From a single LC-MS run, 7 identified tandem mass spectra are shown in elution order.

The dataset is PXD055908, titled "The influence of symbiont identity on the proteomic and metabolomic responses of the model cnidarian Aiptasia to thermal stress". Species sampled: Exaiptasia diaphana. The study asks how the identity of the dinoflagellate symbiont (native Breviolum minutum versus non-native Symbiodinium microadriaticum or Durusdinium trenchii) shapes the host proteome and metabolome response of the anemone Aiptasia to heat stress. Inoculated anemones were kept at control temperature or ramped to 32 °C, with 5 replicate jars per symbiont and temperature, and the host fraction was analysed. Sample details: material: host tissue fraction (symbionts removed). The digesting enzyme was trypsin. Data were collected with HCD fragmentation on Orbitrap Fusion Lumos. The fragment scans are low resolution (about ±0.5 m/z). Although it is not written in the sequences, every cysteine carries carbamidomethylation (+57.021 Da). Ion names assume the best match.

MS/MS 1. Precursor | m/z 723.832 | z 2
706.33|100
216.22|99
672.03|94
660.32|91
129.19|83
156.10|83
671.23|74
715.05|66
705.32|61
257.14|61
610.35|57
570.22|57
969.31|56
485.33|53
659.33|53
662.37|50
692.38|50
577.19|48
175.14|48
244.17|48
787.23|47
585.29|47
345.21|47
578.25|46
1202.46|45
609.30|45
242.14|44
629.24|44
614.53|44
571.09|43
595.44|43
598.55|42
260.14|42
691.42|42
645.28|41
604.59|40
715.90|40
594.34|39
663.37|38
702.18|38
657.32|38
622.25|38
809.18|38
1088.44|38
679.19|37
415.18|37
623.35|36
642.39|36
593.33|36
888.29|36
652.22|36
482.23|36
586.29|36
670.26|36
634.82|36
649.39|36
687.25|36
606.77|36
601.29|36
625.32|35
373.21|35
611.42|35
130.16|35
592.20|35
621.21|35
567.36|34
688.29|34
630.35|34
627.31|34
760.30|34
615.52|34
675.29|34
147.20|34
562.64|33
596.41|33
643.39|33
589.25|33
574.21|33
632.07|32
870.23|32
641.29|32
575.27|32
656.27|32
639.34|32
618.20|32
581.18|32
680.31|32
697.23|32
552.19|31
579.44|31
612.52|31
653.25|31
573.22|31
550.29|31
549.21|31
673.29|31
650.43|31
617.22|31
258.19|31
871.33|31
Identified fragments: 147.20 is y1, 244.17 is y2 or b3, 585.29 is y5, 715.05 is p-H2O²⁺, 1088.44 is b10
Proposed sequence: DAGNNNEM(+15.99)IIDPK
Estimated confidence: highly likely, 90%

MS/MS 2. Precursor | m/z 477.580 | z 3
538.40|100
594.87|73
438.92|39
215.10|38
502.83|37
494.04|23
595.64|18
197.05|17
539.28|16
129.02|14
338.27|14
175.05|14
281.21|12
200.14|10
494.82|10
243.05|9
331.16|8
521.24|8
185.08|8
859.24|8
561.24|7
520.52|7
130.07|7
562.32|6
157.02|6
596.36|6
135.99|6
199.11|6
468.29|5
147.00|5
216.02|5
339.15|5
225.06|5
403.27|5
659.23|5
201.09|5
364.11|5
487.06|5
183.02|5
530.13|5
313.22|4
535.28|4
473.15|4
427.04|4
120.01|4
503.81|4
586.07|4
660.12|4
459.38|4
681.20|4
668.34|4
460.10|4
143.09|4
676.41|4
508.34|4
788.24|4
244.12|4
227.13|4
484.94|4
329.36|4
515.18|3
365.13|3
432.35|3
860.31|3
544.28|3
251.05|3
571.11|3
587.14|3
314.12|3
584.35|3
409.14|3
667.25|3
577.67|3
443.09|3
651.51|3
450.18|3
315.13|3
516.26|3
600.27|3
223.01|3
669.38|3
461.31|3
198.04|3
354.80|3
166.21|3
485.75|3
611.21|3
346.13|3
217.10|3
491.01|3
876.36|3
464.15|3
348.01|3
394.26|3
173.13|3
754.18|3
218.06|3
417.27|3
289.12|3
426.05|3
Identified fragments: 175.05 is y1, 215.10 is a2, 243.05 is b2, 281.21 is y4²⁺, 331.16 is y2, 338.27 is b3-H2O, 438.92 is y7²⁺, 494.04 is y8-H2O²⁺ or y8-NH3²⁺, 502.83 is y8²⁺, 538.40 is y9²⁺, 561.24 is y4, 594.87 is y10²⁺, 876.36 is y7
Proposed sequence: EILAQAEDTERR
Estimated confidence: almost certain, 99%

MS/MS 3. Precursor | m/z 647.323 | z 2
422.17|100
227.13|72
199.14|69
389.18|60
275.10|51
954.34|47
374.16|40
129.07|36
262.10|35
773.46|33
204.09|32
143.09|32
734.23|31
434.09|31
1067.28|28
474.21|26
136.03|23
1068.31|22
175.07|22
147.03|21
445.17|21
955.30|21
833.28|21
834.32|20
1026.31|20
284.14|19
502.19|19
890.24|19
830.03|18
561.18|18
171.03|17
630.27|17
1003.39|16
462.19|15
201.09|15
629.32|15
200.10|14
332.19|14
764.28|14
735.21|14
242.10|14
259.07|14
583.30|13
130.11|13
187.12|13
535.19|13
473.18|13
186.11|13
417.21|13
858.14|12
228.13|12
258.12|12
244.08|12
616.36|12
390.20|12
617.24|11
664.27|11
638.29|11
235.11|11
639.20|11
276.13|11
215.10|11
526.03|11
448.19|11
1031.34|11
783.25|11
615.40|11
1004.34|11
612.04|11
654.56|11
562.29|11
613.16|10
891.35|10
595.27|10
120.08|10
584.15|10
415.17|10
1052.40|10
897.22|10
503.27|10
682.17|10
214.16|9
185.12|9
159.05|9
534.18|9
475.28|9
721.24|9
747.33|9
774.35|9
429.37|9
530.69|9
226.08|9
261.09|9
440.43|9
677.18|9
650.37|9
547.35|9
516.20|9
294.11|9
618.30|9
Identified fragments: 129.07 is y1-H2O, 147.03 is y1, 199.14 is a2, 227.13 is b2, 244.08 is y2-H2O, 262.10 is y2, 448.19 is y4, 595.27 is y5 or b6-NH3, 638.29 is p-H2O²⁺, 664.27 is y6-H2O, 682.17 is y6, 783.25 is y7, 954.34 is y9, 955.30 is y9+i
Proposed sequence: ILIGNTSM(+15.99)DADK
Estimated confidence: almost certain, 99%

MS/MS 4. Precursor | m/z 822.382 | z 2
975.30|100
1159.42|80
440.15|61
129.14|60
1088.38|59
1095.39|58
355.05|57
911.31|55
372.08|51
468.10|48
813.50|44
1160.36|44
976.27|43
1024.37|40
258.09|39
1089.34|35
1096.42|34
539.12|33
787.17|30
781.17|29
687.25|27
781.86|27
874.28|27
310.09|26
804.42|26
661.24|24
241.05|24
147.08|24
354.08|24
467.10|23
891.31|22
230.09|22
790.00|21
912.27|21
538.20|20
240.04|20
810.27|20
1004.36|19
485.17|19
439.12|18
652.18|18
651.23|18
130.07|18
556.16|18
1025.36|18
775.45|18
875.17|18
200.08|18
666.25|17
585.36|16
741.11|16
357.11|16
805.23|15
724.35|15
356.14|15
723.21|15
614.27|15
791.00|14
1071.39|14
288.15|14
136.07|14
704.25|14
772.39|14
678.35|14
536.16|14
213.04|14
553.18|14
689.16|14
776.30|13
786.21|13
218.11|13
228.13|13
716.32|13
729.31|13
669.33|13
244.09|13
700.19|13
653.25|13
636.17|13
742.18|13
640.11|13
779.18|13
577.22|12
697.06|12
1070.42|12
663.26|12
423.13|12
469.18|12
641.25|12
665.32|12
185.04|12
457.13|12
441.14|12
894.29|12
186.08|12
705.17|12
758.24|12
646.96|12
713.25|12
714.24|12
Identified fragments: 136.07 is immonium Y, 147.08 is y1, 230.09 is a2, 240.04 is b2-H2O, 241.05 is b2-NH3, 258.09 is b2, 310.09 is y2, 354.08 is b3-H2O, 355.05 is b3-NH3, 356.14 is b3-NH3+i, 372.08 is b3, 439.12 is y3, 457.13 is a4, 467.10 is b4-H2O, 468.10 is b4-NH3, 469.18 is b4-NH3+i, 485.17 is b4, 538.20 is b5-H2O, 539.12 is b5-NH3, 553.18 is y4, 556.16 is b5, 651.23 is b6-H2O, 652.18 is b6-NH3, 669.33 is b6, 700.19 is y5, 758.24 is y13²⁺, 787.17 is y6, 813.50 is p-H2O²⁺, 874.28 is y7, 875.17 is y7+i, 975.30 is y8, 976.27 is y8+i, 1070.42 is y9-H2O, 1071.39 is y9-NH3, 1088.38 is y9, 1089.34 is y9+i, 1159.42 is y10, 1160.36 is y10+i
Proposed sequence: QENIAITSSM(+15.99)NEYK
Estimated confidence: almost certain, 99%

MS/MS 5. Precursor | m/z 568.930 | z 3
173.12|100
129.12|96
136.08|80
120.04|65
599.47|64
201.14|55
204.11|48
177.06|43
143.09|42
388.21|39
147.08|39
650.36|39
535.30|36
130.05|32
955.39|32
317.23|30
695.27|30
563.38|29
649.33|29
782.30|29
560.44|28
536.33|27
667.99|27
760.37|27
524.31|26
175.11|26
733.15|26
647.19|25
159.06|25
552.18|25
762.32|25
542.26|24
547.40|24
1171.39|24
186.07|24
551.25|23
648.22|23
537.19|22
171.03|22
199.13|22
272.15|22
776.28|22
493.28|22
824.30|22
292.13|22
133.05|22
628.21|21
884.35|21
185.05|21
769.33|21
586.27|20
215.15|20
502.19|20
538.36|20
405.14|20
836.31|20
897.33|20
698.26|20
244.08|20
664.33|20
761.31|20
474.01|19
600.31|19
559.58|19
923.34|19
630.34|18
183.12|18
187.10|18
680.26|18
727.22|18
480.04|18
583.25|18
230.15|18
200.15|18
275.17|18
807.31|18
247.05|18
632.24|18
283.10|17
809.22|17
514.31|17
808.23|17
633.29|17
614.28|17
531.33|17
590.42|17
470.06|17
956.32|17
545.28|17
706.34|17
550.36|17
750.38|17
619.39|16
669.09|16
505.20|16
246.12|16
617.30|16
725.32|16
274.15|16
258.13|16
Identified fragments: 120.04 is immonium F, 129.12 is y1-H2O, 136.08 is immonium Y, 147.08 is y1, 186.07 is y2-H2O, 204.11 is y2, 274.15 is b2-H2O, 283.10 is b4²⁺, 292.13 is b2, 317.23 is y3, 388.21 is y4, 405.14 is b3 or b6²⁺, 535.30 is y5, 695.27 is y6 or b11²⁺, 782.30 is y7, 897.33 is y8, 923.34 is b7
Proposed sequence: YKICNEDSCFAIGK
Estimated confidence: almost certain, 99%

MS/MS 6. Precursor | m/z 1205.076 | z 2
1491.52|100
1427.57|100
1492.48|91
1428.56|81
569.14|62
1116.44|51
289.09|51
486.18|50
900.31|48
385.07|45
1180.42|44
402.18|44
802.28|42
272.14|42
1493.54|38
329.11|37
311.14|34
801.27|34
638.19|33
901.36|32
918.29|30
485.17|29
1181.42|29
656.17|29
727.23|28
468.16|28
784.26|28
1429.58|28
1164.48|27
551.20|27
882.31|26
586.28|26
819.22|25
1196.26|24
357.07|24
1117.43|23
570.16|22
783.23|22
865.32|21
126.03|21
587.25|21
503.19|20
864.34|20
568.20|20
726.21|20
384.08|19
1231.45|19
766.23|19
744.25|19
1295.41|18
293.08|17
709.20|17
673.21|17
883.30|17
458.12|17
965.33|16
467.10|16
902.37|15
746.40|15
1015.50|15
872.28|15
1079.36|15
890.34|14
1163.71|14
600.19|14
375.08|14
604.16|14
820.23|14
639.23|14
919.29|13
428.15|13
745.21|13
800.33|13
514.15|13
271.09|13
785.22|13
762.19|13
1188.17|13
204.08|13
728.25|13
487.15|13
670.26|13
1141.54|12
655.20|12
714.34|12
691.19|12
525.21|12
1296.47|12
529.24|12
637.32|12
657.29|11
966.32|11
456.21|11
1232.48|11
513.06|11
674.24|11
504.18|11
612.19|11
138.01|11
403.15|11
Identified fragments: 271.09 is b2-H2O, 272.14 is y2, 289.09 is b2, 311.14 is y3-H2O, 329.11 is y3, 384.08 is b3-H2O, 385.07 is b3-NH3, 402.18 is b3, 403.15 is b3+i, 428.15 is y4, 485.17 is b4-H2O, 486.18 is b4-NH3, 487.15 is b4-NH3+i, 503.19 is b4, 529.24 is y5, 586.28 is b5-H2O, 604.16 is b5, 673.21 is b6-H2O, 691.19 is b6, 744.25 is b7-H2O, 746.40 is y14²⁺, 762.19 is b7, 801.27 is b8-H2O, 802.28 is b8-NH3, 819.22 is b8, 820.23 is b8+i, 864.34 is y8, 890.34 is a9, 900.31 is b9-H2O, 901.36 is b9-H2O+i, 918.29 is b9, 919.29 is b9+i, 965.33 is y9, 966.32 is y9+i, 1015.50 is b10, 1079.36 is y10, 1180.42 is y11, 1181.42 is y11+i, 1196.26 is p-H2O²⁺, 1295.41 is y12, 1296.47 is y12+i, 1427.57 is b14-NH3, 1428.56 is b14-NH3+i, 1491.52 is y14, 1492.48 is y14+i
Proposed sequence: QCLTTSAGVPVDTNTSTM(+15.99)TVGPR
Estimated confidence: almost certain, 99%

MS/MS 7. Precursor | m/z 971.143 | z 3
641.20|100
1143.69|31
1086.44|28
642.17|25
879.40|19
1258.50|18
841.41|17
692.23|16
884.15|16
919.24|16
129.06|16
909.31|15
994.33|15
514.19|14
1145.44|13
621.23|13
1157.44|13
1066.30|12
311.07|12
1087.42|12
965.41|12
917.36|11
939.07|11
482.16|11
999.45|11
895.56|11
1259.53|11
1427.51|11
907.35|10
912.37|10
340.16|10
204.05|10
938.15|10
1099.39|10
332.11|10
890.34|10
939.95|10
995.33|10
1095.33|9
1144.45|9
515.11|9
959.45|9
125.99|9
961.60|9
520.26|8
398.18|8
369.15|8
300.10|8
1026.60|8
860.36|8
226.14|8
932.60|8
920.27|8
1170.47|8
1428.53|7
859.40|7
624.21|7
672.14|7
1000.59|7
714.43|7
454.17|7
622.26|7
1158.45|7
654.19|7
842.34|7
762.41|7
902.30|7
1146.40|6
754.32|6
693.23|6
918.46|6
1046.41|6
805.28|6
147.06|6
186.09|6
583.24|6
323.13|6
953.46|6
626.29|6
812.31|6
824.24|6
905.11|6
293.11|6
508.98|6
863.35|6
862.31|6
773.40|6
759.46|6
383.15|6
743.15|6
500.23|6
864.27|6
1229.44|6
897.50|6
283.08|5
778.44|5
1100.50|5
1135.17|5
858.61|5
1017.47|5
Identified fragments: 129.06 is y1-H2O, 147.06 is y1, 186.09 is y2-H2O, 204.05 is y2, 311.07 is y6²⁺, 323.13 is b4-H2O, 332.11 is y4, 398.18 is b5, 621.23 is y6, 622.26 is y6+i, 626.29 is b7, 692.23 is y7, 693.23 is y7+i, 778.44 is y14²⁺, 805.28 is y8, 860.36 is b9, 884.15 is y16²⁺ or y25-H2O³⁺, 890.34 is y25³⁺, 902.30 is y9-NH3, 909.31 is y26³⁺, 917.36 is b10, 918.46 is b10+i, 919.24 is y9, 920.27 is y9+i, 938.15 is y27³⁺, 965.41 is p-H2O³⁺, 1026.60 is y19²⁺, 1066.30 is y10, 1086.44 is y20-NH3²⁺ or y20-H2O²⁺, 1095.33 is y20²⁺, 1143.69 is y21²⁺, 1145.44 is b12, 1146.40 is b12+i, 1229.44 is y11, 1427.51 is y13, 1428.53 is y13+i
Proposed sequence: VSGPGVEPHGVEPNKPTYFNIACEGAGK
Estimated confidence: almost certain, 99%